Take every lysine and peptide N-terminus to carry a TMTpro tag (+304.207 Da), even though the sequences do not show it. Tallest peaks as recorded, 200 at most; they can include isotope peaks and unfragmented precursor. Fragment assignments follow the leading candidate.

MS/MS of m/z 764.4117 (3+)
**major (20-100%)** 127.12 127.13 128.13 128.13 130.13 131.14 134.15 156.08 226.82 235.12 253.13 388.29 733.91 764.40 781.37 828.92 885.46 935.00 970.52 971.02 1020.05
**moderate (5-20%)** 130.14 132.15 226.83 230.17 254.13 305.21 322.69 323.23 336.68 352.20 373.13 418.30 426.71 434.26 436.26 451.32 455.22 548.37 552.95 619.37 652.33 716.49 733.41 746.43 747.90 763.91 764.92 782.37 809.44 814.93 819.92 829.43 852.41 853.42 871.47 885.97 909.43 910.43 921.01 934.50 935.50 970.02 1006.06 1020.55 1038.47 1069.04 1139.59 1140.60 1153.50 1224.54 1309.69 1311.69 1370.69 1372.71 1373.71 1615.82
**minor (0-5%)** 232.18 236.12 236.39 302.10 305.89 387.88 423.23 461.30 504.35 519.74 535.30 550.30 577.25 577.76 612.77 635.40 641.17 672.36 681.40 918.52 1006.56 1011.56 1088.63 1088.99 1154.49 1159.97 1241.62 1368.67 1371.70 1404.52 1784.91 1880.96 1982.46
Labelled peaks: 156.08 -> y1 +H, 253.13 -> y2 +P, 352.20 -> y3 +V, 423.23 -> y4 +A, 436.26 -> b1 +M, 652.33 -> b3 +TD, 781.37 -> b4 +E, 852.41 -> b5 +A, 909.43 -> b6 +G, 1038.47 -> b7 +E, 1153.50 -> b8 +D, 1224.54 -> b9 +A, 828.92 -> b10^2+ +K, 885.46 -> b11^2+ +L, 935.00 -> b12^2+ +V, 970.52 -> b13^2+ +A, 1020.05 -> b14^2+ +V, 235.12 -> y2-H2O, 819.92 -> b10-H2O^2+, 302.10 -> int. GED, 373.13 -> int. DEAG, 504.35 -> int. AK, 619.37 -> int. DAK, 716.49 -> int. AKLV, 305.21 -> whole tag, 127.12 -> tag reporter, 127.13 -> tag reporter, 128.13 -> tag reporter, 128.13 -> tag reporter, 130.13 -> tag reporter, 130.14 -> tag reporter, 131.14 -> tag reporter, 132.15 -> tag reporter, 134.15 -> tag reporter, 236.12 -> y2-H2O isotope, 254.13 -> y2 isotope, 782.37 -> b4 isotope, 829.43 -> b10^2+ isotope, 853.42 -> b5 isotope, 885.97 -> b11^2+ isotope, 910.43 -> b6 isotope, 935.50 -> b12^2+ isotope, 971.02 -> b13^2+ isotope, 1020.55 -> b14^2+ isotope
Peptide: MTDEAGEDAKLVAVPH
P(correct): 99%
PTMs: only the fixed ones | Intensity explained: 63% | Cleavages seen: 14 of 15 | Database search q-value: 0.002 | Neutral mass: 2290.213 Da | Order taken from the database: T2-D3

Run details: Digestion: trypsin. Instrument: Orbitrap Fusion Lumos.